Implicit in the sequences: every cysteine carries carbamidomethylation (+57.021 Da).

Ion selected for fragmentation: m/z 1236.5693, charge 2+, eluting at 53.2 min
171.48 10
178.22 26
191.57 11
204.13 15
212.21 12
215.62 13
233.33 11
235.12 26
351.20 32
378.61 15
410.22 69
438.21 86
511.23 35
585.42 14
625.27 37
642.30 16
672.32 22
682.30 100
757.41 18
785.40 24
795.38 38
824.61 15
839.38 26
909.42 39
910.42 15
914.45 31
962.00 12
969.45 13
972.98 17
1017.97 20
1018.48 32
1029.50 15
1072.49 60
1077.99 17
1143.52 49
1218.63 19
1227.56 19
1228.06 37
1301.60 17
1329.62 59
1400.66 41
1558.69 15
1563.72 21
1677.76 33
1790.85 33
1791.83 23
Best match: GATAHPHIENDGTVYNIGNCFGK
Probability correct: 0.99
Close rivals: none
PTMs: only the fixed ones
Chemical formula: C106H158N32O35S
Calculated monoisotopic mass: 2471.1288 Da
Explained intensity: 83%
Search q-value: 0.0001
Species: Homo sapiens
Observed mass: 2471.124 Da
Residues the ladder does not order: G1-H5, N10-D11, G12-T13, G22-K23
Explained peaks: 204.13 -> y2, 235.12 -> internal HP, 351.20 -> y3, 410.22 -> a5, 438.21 -> b5, 511.23 -> y4, 625.27 -> y5, 642.30 -> b13-H2O++, 672.32 -> b7, 682.30 -> y6, 757.41 -> a8, 785.40 -> b8, 795.38 -> y7, 839.38 -> b16++, 909.42 -> y8, 914.45 -> b9, 969.45 -> y17++, 1017.97 -> y18++, 1018.48 -> y18++ iso1, 1072.49 -> y9, 1077.99 -> y19-NH3++, 1143.52 -> b11, 1227.56 -> parent-H2O++, 1228.06 -> parent-NH3++, 1301.60 -> b13, 1329.62 -> y12, 1400.66 -> b14, 1558.69 -> y14, 1563.72 -> b15, 1677.76 -> b16, 1790.85 -> b17

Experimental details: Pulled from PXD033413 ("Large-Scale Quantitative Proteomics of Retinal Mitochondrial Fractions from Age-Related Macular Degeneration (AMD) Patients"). Source organism: Homo sapiens. Experimental condition: material: retinal pigment epithelium, organelle-enriched fraction; clinical group: no AMD (Minnesota Grading System stage 1). The peptides come from proteins digested with trypsin. Mass spectrometer used: Orbitrap Fusion Lumos.